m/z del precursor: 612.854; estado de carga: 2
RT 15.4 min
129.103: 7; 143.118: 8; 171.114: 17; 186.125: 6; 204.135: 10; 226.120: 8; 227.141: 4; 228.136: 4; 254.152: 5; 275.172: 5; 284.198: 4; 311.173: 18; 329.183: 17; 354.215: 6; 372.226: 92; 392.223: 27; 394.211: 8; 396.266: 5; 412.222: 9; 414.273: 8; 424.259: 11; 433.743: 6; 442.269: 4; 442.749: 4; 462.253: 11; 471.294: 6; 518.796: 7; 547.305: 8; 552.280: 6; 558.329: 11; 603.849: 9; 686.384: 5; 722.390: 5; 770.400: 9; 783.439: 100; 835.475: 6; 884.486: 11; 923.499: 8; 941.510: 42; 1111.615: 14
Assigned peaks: y2 at 204.135 | y3 at 275.172 | y4 at 372.226 | y5 at 471.294 | y6 at 558.329 | y7 at 686.384 | y8 at 783.439 | y8^2 at 392.223 | y9 at 884.486 | y9^2 at 442.749 | y10 at 941.510 | y12 at 1111.615 | b2 at 171.114 | b3 at 284.198 | b5 at 442.269 | y1-18 at 129.103 | y2-18 at 186.125 | y4-18 at 354.215 | y9-18^2 at 433.743 | y10-18 at 923.499 | y10-18^2 at 462.253 | y11-18^2 at 518.796 | y12-18^2 at 547.305 | b5-18 at 424.259 | b9-18 at 835.475 | a2 at 143.118 | a5 at 414.273 | precursor-18^2 at 603.849 | internal PQ at 226.120 | internal GIG at 228.136 | internal GIGT at 329.183 | internal PQSV at 412.222
Potential peptides:
1. IGIGTPQSVPAGK (prob. 0.99)
PTMs: none | Explained intensity: 89% | Backbone bonds with an ion: 11 of 12 | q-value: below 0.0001 | Organism: Acididesulfobacillus acetoxydans | Observed mass: 1223.693 Da

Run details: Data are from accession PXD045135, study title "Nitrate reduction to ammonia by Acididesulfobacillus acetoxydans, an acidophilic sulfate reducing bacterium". The sample was sourced from Acididesulfobacillus acetoxydans. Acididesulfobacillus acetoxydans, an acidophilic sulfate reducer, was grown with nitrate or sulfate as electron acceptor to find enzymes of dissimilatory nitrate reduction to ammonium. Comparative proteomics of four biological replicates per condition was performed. Sample conditions: strain: DSM 29876; material: cells; medium: anoxic basal medium with glycerol and yeast extract; time: mid-exponential phase; treatment: nitrate as electron acceptor (20 mM nitrate). Digestion: trypsin. Instrument: Orbitrap Exploris 480; fragmentation: HCD.